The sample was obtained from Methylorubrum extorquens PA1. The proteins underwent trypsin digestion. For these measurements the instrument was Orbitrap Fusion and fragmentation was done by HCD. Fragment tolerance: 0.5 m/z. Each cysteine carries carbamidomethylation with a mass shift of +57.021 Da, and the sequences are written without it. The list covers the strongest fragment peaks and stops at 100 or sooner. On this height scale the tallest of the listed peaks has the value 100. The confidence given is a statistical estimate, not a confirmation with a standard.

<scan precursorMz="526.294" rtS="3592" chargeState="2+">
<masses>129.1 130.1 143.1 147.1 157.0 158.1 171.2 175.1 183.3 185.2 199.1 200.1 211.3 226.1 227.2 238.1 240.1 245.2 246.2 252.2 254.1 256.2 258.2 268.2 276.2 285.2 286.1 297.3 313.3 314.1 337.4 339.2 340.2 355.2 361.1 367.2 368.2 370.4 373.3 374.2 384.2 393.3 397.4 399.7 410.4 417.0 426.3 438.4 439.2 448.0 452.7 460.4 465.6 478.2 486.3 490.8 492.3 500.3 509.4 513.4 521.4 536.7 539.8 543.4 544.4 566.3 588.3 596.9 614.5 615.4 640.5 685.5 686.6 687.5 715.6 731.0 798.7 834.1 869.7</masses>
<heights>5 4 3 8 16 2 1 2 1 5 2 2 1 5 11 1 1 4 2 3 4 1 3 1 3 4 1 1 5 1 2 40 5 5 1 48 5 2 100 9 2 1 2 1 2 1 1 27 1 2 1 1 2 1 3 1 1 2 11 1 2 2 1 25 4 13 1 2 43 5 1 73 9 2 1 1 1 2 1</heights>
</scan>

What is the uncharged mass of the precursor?
The calculation (m/z − 1.00728) × 2 returns 1050.573 Da.

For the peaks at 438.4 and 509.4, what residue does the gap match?
Difference 71.0, in line with alanine (A) (residue mass 71.0).

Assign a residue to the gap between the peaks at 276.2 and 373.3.
The peaks are 97.1 apart, matching proline (P) with residue mass 97.1.

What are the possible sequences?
{"[Gln->pyro-Glu]-QAAIAAGIPEK": "confident"}

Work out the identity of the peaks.
y1 147.1 | y2 276.2 | y3 373.3 | y4 486.3 | y5 543.4 | y6 614.5 | y7 685.5 | b3 254.1 | b4 367.2 | b5 438.4 | b6 509.4 | b7 566.3 | y2-H2O 258.2 | y3-H2O 355.2 | a3 226.1 | a4 339.2 | b4 13C 368.2 | y3 13C 374.2 | b5 13C 439.2 | y5 13C 544.4 | y6 13C 615.4 | y7 13C 686.6

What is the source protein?
Beta-ketothiolase (KEC54_19050, A0AAX3WAP5), residues 71 to 81 (not unique: other genes encoding it, 1).